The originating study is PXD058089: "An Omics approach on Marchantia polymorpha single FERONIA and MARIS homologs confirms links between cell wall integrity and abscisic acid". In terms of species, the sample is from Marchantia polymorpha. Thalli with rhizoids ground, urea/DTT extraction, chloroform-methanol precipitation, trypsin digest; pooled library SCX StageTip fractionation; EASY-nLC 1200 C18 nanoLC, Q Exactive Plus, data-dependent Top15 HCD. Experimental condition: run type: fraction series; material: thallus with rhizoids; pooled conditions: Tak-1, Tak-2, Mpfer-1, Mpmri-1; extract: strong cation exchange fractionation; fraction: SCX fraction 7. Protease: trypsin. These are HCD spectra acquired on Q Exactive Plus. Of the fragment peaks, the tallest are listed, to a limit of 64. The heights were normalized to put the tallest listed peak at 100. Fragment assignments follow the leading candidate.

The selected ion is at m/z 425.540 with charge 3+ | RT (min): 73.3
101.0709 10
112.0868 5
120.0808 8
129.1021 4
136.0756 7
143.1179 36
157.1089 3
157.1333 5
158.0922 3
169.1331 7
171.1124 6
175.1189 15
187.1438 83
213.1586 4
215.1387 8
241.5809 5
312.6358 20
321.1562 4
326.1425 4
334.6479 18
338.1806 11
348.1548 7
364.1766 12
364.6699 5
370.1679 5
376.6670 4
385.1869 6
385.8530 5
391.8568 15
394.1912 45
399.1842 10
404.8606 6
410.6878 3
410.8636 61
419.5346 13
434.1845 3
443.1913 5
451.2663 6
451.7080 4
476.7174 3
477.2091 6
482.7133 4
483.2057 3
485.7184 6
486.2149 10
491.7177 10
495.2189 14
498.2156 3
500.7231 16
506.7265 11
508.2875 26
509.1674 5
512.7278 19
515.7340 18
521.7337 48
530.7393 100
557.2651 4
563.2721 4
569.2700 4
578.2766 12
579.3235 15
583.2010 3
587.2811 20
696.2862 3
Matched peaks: 112.09 immonium R-NH3, 120.08 immonium F, 136.08 immonium Y, 157.11 y1-H2O, 158.09 y1-NH3, 175.12 y1, 187.14 a2, 215.14 b2, 321.16 y2-NH3, 338.18 y2, 364.18 y5(2+), 419.53 prec-H2O(3+), 451.27 y3, 521.73 y8-H2O(2+), 530.74 y8(2+)
ID: LTDAFM(ox)ELYR, probability 90%
Theoretical neutral mass: 1273.6013 Da
Share of listed intensity explained: 39%
Cleavages seen: 5 of 9
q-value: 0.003
Precursor neutral mass: 1273.598 Da